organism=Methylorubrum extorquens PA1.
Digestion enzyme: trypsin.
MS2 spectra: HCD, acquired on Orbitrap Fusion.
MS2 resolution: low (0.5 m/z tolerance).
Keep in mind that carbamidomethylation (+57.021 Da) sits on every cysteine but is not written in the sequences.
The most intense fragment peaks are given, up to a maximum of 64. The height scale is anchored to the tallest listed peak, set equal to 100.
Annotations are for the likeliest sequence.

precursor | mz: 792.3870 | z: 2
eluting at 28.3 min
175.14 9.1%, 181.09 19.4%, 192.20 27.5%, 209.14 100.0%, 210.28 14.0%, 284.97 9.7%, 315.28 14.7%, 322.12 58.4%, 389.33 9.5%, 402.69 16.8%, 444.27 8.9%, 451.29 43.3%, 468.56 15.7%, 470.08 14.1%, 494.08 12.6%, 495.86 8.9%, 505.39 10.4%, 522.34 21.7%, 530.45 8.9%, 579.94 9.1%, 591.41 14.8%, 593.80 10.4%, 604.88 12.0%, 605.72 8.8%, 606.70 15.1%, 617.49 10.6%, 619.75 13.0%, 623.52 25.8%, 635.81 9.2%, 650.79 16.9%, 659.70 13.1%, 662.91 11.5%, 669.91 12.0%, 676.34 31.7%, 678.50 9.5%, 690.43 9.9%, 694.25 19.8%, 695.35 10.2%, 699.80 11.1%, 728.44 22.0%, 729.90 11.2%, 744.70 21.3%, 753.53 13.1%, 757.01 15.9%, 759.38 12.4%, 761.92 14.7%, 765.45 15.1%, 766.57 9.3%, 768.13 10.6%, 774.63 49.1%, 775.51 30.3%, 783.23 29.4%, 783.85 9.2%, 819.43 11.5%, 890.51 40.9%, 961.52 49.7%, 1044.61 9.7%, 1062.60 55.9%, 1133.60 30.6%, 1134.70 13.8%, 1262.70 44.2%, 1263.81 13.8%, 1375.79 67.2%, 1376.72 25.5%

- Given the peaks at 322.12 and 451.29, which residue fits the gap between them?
  Gap: 129.17 | Match: glutamate (E) | Residue mass: 129.04

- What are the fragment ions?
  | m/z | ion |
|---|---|
| 175.14 | y1 |
| 181.09 | a2 |
| 209.14 | b2 |
| 322.12 | b3 |
| 451.29 | b4 |
| 522.34 | b5 |
| 591.41 | y5 |
| 623.52 | b6 |
| 676.34 | b7-H2O |
| 690.43 | y6 |
| 757.01 | y14^2 |
| 765.45 | b8 |
| 766.57 | b8 M+1 |
| 819.43 | y7 |
| 890.51 | y8 |
| 961.52 | y9 |
| 1044.61 | y10-H2O |
| 1062.60 | y10 |
| 1133.60 | y11 |
| 1134.70 | y11 M+1 |
| 1262.70 | y12 |
| 1263.81 | y12 M+1 |
| 1375.79 | y13 |
| 1376.72 | y13 M+1 |

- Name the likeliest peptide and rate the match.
  #1 AHLEATAAEVGTEER, 0.99

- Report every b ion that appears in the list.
  b2, b3, b4, b5, b6 and b8.

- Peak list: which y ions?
  y1, y5, y6, y7, y8, y9, y10, y11, y12, y13 and y14.

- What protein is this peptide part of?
  M48 family metalloprotease (KEC54_07755, A0AAX3WM41), residues 505 to 519; the same sequence is also encoded elsewhere (other genes: 1).

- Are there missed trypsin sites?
  No missed cleavages.